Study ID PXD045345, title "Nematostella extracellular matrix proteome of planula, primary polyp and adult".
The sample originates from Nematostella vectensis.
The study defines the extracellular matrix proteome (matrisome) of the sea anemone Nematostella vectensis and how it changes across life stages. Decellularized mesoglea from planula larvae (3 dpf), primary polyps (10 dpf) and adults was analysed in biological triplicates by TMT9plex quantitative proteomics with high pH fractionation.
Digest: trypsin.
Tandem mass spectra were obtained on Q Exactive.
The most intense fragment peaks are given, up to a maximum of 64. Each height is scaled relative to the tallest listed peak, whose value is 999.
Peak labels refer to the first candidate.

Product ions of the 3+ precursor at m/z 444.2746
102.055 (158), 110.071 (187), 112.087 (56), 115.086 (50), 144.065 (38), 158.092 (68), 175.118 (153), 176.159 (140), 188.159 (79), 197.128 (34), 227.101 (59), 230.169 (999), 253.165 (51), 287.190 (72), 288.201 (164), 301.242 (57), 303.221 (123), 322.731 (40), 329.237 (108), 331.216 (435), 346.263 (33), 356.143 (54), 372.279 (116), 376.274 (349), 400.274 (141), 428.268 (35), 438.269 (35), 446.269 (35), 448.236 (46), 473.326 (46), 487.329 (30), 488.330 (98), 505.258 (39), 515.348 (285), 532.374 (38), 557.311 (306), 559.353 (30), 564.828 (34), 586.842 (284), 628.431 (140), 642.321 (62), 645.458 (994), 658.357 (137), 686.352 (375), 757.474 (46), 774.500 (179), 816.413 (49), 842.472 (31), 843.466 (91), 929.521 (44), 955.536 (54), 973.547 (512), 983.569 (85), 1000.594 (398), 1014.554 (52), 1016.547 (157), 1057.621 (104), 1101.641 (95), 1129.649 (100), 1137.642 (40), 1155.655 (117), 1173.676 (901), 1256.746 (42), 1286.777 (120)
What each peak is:
| m/z | ion |
|---|---|
| 376.274 | y1 |
| 532.374 | y2 |
| 645.458 | y3 |
| 774.500 | y4 |
| 1000.594 | y6 |
| 331.216 | b1 |
| 428.268 | b2 |
| 557.311 | b3 |
| 686.352 | b4 |
| 955.536 | b6 |
| 515.348 | y2-NH3 |
| 628.431 | y3-NH3 |
| 757.474 | y4-NH3 |
| 983.569 | y6-NH3 |
| 303.221 | a1 |
| 400.274 | a2 |
| 658.357 | a4 |
| 438.269 | prec-H2O+++ |
| 227.101 | internal-PE |
| 356.143 | internal-PEE |
| 102.055 | imm E |
| 112.087 | imm R-NH3 |
| 230.169 | tag ion |
Proposed peptides:
1. (tmt)-TPEEIRK(tmt), probability 99%
PTMs: a TMT 6/10/11-plex tag on the N-terminus and a TMT 6/10/11-plex tag on K7; Protein: S-phase kinase-associated protein 1 (NEMVEDRAFT_v1g164893, A7S0E4); Protein positions: 130-136; Residues whose order the peaks leave open: none